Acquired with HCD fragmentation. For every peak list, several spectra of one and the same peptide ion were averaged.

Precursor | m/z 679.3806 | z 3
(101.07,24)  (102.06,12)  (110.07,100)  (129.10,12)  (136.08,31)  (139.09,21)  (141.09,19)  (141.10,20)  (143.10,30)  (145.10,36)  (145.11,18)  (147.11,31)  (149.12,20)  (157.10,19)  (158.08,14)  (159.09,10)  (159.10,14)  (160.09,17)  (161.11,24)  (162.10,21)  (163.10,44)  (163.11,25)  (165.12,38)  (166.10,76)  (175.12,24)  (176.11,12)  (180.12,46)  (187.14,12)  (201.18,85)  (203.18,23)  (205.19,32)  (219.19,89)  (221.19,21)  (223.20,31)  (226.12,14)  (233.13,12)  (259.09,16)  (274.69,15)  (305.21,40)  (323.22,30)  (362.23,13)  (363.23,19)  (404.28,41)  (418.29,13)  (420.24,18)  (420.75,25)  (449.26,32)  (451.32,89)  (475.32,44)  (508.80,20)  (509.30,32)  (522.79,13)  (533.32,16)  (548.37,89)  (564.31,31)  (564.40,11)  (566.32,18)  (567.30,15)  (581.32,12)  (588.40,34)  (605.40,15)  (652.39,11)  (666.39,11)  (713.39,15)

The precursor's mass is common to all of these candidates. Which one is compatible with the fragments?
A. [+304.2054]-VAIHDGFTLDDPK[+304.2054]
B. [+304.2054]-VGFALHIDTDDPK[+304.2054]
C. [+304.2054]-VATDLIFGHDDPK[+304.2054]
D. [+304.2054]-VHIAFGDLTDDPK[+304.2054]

Answer: A
Counting the matched b and y ions gives 10 for A, 4 for B, 5 for C and 6 for D.

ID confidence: very strong
Ion assignments: 110.07: immonium H, 274.69: y2++, 305.21: tag ion, 363.23: b4++, 404.28: b1, 420.75: b5++, 449.26: b6++, 451.32: y1, 475.32: b2, 522.79: b7++, 548.37: y2, 564.31: b8-H2O++, 588.40: b3